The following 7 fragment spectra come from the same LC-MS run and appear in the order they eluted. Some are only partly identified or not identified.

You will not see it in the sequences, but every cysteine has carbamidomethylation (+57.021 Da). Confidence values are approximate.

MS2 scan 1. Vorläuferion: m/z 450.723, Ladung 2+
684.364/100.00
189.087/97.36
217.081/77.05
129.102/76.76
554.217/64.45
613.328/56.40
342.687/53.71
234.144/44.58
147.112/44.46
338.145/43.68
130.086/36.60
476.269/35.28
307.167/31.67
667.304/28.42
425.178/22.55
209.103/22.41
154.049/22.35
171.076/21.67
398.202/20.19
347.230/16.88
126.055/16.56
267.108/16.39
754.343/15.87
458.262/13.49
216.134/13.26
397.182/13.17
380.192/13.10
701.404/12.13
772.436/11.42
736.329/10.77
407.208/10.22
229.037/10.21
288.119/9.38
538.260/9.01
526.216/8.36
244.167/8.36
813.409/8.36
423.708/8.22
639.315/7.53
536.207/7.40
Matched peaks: no assignments
Best candidate: unidentified

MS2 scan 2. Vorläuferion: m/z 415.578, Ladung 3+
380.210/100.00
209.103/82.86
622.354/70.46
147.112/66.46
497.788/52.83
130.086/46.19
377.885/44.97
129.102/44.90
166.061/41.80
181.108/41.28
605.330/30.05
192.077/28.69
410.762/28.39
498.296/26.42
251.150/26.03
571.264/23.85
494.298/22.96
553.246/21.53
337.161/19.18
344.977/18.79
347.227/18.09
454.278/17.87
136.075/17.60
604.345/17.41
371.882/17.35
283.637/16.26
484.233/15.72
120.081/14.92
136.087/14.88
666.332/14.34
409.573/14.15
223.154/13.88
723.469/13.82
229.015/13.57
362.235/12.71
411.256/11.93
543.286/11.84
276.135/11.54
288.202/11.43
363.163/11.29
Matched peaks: {"y6": 723.47, "y6++": 362.24, "y7++ +P": 410.76, "y8++ +S": 454.28, "y9++ +S": 497.79, "y10+++ +H": 377.89, "b2 +LH": 251.15, "a2": 223.15, "p-H2O+++": 409.57}
Best candidate: LHSSPPVVRPR
Chance of being right: 40%
Close rivals: KKTQEEVAALK [20%]
Another precursor seems to contribute: AHQFSIK (2+, m/z 415.73): y1 147.11, b2 209.10, b3 337.16, y3 347.23, b4 484.23, y4 494.30, b5 571.26, y5 622.35

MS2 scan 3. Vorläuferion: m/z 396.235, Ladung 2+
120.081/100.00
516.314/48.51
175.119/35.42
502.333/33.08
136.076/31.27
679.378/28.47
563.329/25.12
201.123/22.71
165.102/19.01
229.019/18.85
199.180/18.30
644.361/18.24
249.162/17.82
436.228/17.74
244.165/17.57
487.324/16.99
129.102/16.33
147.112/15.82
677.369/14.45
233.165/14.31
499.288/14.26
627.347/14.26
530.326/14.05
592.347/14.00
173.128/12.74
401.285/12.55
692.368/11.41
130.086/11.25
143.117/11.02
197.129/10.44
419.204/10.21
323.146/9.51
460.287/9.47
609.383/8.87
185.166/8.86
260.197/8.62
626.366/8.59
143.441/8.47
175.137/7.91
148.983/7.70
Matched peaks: no assignments
Best candidate: unknown

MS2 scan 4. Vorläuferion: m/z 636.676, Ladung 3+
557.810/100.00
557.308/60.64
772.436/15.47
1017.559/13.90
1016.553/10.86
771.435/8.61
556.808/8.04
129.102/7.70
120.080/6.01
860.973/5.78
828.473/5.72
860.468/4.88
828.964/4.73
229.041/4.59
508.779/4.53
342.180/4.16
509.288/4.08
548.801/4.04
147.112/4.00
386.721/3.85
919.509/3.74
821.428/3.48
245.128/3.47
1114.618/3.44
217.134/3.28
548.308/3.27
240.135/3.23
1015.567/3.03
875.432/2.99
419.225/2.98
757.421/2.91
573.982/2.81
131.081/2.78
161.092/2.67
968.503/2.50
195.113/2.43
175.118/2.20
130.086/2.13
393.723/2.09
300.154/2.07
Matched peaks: no assignments
Best candidate: no reliable match

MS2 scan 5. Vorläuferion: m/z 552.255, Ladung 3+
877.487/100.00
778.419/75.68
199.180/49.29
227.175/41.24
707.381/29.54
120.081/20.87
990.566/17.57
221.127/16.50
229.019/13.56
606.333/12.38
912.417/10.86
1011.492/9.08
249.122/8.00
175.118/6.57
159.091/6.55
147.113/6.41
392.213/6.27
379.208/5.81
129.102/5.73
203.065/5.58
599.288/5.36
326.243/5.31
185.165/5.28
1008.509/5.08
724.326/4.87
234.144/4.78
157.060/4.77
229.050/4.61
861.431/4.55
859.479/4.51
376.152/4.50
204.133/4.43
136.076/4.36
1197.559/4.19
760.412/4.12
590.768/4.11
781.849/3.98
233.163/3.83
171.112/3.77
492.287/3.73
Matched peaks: {"y1 +R": 175.12, "y6": 861.43, "y7 +F": 1008.51, "b2 +SD": 203.07, "imm(F)": 120.08, "imm(Y)": 136.08}
Best candidate: SDSDLEFYCHLLR
Chance of being right: 65%
Another precursor seems to contribute: ILVATNLFGR (2+, m/z 552.33): b2 227.18, b3 326.24, y3 379.21, y5 606.33, y6 707.38, y7 778.42, y8 877.49

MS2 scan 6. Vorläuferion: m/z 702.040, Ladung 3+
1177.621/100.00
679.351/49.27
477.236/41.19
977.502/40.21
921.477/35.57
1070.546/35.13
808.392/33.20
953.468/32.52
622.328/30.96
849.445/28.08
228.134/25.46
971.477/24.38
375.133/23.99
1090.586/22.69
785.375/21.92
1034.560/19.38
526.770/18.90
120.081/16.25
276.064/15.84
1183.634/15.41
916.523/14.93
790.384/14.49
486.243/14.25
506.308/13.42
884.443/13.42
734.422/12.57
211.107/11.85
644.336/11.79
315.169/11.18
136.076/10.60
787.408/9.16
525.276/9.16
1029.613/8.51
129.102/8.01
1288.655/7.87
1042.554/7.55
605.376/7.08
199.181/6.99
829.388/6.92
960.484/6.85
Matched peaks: no assignments
Best candidate: no reliable match
Seems to contain ions of: VQSLQDEVAFLR (2+, m/z 702.88): b2 228.13, b3 315.17, y4 506.31, y5 605.38, y6 734.42, y7 849.45, y8 977.50, y9 1090.59, y10 1177.62

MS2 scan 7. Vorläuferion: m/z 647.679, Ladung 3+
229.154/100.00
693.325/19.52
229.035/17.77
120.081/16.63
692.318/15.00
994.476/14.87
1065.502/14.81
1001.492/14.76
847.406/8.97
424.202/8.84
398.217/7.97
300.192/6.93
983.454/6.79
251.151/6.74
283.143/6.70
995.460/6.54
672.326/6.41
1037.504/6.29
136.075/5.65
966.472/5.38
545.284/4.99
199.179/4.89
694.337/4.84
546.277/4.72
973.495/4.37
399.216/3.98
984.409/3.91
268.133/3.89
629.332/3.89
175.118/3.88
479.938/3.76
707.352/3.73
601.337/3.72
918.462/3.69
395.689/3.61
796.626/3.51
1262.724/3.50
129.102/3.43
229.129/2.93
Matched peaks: no assignments
Best candidate: no reliable match

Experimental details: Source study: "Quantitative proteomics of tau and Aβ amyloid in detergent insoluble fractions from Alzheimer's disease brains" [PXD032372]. Source organism: Homo sapiens. Conditions of this sample: material: frontal cortex; clinical group: Alzheimer's disease. Proteolytic enzyme: trypsin. Precursors were fragmented using HCD; instrument: Orbitrap Eclipse.